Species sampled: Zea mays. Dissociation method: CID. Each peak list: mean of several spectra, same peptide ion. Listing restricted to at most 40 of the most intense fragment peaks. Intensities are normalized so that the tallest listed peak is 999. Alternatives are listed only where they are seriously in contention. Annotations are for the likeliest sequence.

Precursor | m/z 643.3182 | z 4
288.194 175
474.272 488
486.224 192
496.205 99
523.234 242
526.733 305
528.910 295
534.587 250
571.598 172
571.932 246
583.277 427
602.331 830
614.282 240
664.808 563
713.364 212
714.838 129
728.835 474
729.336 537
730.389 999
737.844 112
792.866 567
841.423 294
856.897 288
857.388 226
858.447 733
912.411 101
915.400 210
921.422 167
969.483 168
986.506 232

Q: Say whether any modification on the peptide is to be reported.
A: None.

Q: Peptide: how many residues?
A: The peptide has 19 residues.

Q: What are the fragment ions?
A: 288.194 (y2) | 474.272 (y3) | 486.224 (b11 3+) | 526.733 (b8 2+) | 528.910 (b12 3+) | 571.598 (b13 3+) | 571.932 (b13 3+ isotope) | 583.277 (b9 2+) | 602.331 (y4) | 614.282 (b14 3+) | 664.808 (b10 2+) | 713.364 (y5-NH3) | 728.835 (b11 2+) | 729.336 (b11 2+ isotope) | 730.389 (y5) | 792.866 (b12 2+) | 841.423 (y6-NH3) | 856.897 (b13 2+) | 857.388 (b13 2+ isotope) | 858.447 (y6) | 912.411 (b14-NH3 2+) | 915.400 (b7) | 969.483 (y7-NH3) | 986.506 (y7)

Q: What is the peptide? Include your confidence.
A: HQQQQQHHIYQQQQQQWLR - 0.99

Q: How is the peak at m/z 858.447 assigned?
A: m/z 858.447 is due to y6, that is, the last 6 residues (QQQWLR), charge 1+.

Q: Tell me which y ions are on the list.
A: y2, y3, y4, y5, y6 and y7.

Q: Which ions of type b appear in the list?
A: b7, b8, b9, b10, b11, b12, b13 and b14.